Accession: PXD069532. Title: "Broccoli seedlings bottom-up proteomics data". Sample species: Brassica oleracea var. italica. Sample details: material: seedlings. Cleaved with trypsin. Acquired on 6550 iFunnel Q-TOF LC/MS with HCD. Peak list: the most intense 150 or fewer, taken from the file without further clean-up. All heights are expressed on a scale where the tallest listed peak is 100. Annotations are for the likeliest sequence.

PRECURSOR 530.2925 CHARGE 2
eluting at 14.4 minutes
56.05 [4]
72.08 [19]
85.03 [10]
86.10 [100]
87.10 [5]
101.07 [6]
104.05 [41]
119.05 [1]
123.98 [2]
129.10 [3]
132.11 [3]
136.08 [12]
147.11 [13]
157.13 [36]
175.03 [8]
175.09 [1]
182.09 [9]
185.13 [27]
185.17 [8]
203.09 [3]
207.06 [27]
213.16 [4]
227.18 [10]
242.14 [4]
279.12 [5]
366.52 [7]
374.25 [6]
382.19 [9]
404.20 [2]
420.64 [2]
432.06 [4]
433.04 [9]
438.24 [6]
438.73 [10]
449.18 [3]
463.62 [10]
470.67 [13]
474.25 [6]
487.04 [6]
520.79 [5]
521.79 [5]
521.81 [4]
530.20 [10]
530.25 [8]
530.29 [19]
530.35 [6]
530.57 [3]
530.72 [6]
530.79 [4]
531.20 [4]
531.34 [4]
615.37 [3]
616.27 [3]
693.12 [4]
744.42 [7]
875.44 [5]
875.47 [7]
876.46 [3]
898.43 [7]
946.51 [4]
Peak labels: 147.11 -> y1; 615.37 -> y5; 744.42 -> y6; 875.47 -> y7; 438.24 -> y7++; 946.51 -> y8; 185.13 -> b2; 129.10 -> y1-H2O; 157.13 -> a2; 521.79 -> prec-NH3++; 86.10 -> immonium L/I; 104.05 -> immonium M; 87.10 -> immonium L/I iso1
Best hit: LAMEQINLK - 80% / something unlisted - 20%